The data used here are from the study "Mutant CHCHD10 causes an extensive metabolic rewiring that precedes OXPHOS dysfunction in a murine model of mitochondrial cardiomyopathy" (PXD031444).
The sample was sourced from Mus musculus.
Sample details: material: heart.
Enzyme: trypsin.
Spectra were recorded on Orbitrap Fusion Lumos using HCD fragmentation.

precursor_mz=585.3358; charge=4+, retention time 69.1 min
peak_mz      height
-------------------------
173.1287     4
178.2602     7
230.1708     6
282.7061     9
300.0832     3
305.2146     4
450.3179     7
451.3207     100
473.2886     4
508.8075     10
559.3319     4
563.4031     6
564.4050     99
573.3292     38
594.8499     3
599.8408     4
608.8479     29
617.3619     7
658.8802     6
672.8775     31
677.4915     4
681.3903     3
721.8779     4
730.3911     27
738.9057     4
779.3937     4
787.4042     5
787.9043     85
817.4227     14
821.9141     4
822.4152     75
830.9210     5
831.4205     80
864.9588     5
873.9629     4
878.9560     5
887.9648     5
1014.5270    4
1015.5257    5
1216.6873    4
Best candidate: [TMTpro]-IERELAEAQDDSILK[TMTpro] [very strong, 99%]
Modified residues: a TMTpro tag on the N-terminus and a TMTpro tag on K15 | Formula: C89[13C]14H174N22[15N]4O34 | Monoisotopic mass: 2337.3037 Da | Cleavages seen: 10 of 14 | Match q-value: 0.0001 | Protein: ATP synthase F(0) complex subunit e, mitochondrial (Atp5me, Q06185) | Organism: Mus musculus | Neutral mass: 2337.314 Da | Residues whose order the peaks leave open: I1-L5
Matched peaks:
282.71,y2²⁺
305.21,whole tag
451.32,y1
473.29,b5²⁺
508.81,b6²⁺
564.41,y2
573.33,b7²⁺
599.84,b8-H2O²⁺
608.85,b8²⁺
672.88,b9²⁺
677.49,y3
721.88,b10-NH3²⁺
730.39,b10²⁺
779.39,b11-NH3²⁺
787.90,b11²⁺
822.42,b12-H2O²⁺
831.42,b12²⁺
878.96,b13-H2O²⁺
887.96,b13²⁺
1216.69,b8